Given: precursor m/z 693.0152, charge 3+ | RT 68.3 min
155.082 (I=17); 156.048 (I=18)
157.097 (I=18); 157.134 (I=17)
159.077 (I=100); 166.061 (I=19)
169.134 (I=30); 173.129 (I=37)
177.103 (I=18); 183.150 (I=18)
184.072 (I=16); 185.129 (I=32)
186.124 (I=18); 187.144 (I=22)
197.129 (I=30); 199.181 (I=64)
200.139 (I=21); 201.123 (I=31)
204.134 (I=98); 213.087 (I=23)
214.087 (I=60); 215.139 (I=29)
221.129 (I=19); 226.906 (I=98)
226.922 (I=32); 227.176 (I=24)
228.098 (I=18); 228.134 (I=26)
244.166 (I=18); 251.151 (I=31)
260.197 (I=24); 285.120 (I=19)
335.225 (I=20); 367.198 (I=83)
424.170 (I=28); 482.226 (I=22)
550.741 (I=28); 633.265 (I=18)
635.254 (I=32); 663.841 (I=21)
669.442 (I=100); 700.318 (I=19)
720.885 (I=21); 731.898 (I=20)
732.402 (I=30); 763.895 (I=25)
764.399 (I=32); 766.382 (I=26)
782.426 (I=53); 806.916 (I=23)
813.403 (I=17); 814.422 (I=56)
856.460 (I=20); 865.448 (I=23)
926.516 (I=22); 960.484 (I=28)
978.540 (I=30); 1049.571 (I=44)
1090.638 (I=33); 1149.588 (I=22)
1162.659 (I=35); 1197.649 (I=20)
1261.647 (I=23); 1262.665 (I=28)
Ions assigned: 159.077: b2; 204.134: y2; 367.198: y3; 814.422: y14^2; 782.426: y14-CH4SO^2; 764.399: y13^2+i; 732.402: y13-CH4SO^2+i; 763.895: y13^2; 1149.588: y10-CH4SO; 482.226: y4; 663.841: y11^2; 731.898: y13-CH4SO^2; 285.120: b4-H2O; 186.124: y2-H2O; 228.098: b3-H2O
Proposed peptide: TGSGFTSLLM(ox)ERLSVDYGK
Reliability: 90%
Chemical formula: C90H145N23O31S | Theoretical neutral mass: 2076.0198 Da | Intensity explained: 30% | Backbone bonds with an ion: 7 of 18 | Precursor neutral mass: 2076.024 Da | Peptide ends: one end was not made by the enzyme | Order not fixed by the main ion series: T1-G2, S3-F5, S7-L8, L9-V15, G18-K19

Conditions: Protease used: trypsin. Instrument: Orbitrap Exploris 480; fragmentation: HCD.